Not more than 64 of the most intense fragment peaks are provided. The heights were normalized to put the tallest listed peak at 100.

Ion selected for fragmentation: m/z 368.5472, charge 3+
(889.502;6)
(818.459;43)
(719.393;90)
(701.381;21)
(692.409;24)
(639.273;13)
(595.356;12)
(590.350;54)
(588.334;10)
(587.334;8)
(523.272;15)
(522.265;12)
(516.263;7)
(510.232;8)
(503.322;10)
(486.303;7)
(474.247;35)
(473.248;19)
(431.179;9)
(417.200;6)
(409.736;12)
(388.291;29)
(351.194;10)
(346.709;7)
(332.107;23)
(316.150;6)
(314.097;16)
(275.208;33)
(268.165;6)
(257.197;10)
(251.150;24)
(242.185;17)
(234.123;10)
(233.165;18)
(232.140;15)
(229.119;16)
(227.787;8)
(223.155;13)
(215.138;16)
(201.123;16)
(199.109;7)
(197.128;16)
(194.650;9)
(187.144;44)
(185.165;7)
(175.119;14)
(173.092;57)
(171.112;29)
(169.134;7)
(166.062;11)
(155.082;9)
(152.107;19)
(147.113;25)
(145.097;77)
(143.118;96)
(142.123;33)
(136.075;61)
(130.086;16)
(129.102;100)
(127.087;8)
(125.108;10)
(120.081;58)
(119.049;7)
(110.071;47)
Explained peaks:
129.102	y_1-H2O
130.086	y_1-NH3
147.113	y_1
187.144	a_2
194.650	y_3++
197.128	b_2-H2O
215.138	b_2
257.197	y_2-H2O
268.165	b_3-H2O
275.208	y_2
314.097	internal ESD-H2O
316.150	internal VES
332.107	internal ESD
351.194	y_6-H2O++
388.291	y_3
409.736	y_7++
431.179	internal VESD
503.322	y_4
590.350	y_5
701.381	y_6-H2O
719.393	y_6
818.459	y_7
889.502	y_8
Likeliest peptide: LTAVESDLKK
Posterior probability: 0.99
Runners-up: none found
Mods: none
Calculated monoisotopic mass: 1102.6234 Da
Bonds covered: 8 of 9
From protein: Collectin-12 (Colec12, Q8K4Q8)
Protein positions: 83-92
Organism: Mus musculus

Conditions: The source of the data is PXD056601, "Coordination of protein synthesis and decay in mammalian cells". The material is from Mus musculus. Peptides were produced with trypsin as the protease. Instrument: Orbitrap Exploris 480, HCD.